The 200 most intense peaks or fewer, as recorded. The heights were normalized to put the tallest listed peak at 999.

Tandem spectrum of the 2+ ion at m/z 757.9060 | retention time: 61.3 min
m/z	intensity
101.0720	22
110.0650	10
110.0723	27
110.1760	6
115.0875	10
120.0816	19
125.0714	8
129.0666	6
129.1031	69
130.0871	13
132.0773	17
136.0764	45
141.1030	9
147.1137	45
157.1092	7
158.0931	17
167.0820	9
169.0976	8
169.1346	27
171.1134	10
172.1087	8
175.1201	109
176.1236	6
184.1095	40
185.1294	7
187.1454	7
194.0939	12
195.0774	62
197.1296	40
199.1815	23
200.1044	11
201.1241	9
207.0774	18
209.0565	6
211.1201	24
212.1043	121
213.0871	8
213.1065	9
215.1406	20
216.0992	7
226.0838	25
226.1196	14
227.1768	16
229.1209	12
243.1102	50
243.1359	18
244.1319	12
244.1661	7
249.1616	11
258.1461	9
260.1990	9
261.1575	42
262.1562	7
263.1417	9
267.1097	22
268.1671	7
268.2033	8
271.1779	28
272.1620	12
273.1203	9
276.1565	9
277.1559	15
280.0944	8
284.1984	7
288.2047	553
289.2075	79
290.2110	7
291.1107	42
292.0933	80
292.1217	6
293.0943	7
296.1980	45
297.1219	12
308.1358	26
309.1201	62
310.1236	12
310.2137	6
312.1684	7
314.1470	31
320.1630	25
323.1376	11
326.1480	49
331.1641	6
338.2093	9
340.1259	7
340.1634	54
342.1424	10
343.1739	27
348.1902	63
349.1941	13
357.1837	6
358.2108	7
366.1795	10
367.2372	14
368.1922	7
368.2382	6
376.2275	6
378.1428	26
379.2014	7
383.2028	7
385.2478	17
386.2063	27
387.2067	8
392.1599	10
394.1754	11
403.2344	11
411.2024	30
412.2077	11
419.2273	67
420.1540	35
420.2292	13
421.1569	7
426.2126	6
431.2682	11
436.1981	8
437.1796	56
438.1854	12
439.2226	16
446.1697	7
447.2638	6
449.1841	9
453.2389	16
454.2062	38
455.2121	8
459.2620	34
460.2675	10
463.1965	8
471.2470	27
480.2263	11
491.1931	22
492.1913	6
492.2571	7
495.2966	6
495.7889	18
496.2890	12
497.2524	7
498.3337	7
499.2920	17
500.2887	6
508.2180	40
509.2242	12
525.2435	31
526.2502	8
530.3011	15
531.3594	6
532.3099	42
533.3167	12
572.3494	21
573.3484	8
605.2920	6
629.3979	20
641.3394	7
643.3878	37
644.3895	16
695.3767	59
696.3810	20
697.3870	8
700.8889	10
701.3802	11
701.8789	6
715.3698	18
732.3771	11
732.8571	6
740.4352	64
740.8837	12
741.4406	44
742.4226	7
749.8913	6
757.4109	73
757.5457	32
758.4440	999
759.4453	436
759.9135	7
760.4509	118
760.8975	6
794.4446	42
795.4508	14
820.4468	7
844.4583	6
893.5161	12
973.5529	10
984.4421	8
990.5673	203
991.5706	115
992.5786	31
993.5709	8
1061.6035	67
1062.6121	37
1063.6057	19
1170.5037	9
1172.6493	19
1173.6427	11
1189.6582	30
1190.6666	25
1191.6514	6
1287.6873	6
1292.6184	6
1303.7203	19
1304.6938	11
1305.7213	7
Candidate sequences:
1) NPNQAPVVYLASNK (very strong, 99%)
Elemental formula: C67H107N19O21; Monoisotopic mass: 1513.7889 Da; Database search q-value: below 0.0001; Neutral mass: 1513.797 Da; Order not shown by the fragments: none
Interpreted peaks: y1 at 147.11 | y2 at 261.16 | y3 at 348.19 | y4 at 419.23 | y5 at 532.31 | y6 at 695.38 | y7 at 794.44 | y8 at 893.52 | y8²⁺ at 447.26 | y9 at 990.57 | y9²⁺ at 495.79 | y10 at 1061.60 | y11 at 1189.66 | y12 at 1303.72 | y13²⁺ at 700.89 | b2 at 212.10 | b3 at 326.15 | b4 at 454.21 | b5 at 525.24 | y1-H2O at 129.10 | y1-NH3 at 130.09 | y2-NH3 at 244.13 | y3-NH3 at 331.16 | y11-NH3 at 1172.65 | b2-H2O at 194.09 | b2-NH3 at 195.08 | b3-H2O at 308.14 | b3-NH3 at 309.12 | b4-H2O at 436.20 | b4-NH3 at 437.18 | b5-NH3 at 508.22 | a2 at 184.11 | a4 at 426.21 | a5 at 497.25 | int(APV) at 268.17 | int(LAS) at 272.16 | int(ASN) at 273.12 | int(PVV) at 296.20 | int(NQA) at 314.15 | int(PNQ) at 340.16 | int(APVV) at 367.24 | int(VYL) at 376.23 | int(LASN) at 386.21 | int(PNQA) at 411.20 | int(PVVY) at 459.26 | int(PVVYL) at 572.35 | int(PVVYLA) at 643.39 | immonium Q at 101.07 | immonium Y at 136.08 | b2 iso1 at 213.11 | b3-NH3 iso1 at 310.12 | y3 iso1 at 349.19 | int(APVV) iso1 at 368.24 | int(LASN) iso1 at 387.21 | int(PNQA) iso1 at 412.21 | y4 iso1 at 420.23 | b4-NH3 iso1 at 438.19 | b4 iso1 at 455.21 | int(PVVY) iso1 at 460.27 | y9²⁺ iso1 at 496.29 | b5-NH3 iso1 at 509.22 | b5 iso1 at 526.25 | y5 iso1 at 533.32 | int(PVVYL) iso1 at 573.35 | int(PVVYLA) iso1 at 644.39 | y6 iso1 at 696.38 | y6 iso2 at 697.39 | y7 iso1 at 795.45 | y9 iso1 at 991.57 | y9 iso2 at 992.58 | y10 iso1 at 1062.61 | y11-NH3 iso1 at 1173.64 | y11 iso1 at 1190.67

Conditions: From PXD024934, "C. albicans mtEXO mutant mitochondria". The sample under study is from Candida albicans. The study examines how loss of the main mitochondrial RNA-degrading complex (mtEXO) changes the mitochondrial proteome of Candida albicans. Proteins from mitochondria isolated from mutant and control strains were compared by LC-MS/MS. The sample: material: isolated mitochondria; extract: FASP trypsin digest. Proteolysis: trypsin. Note that the data were acquired on LTQ Orbitrap Elite with HCD fragmentation.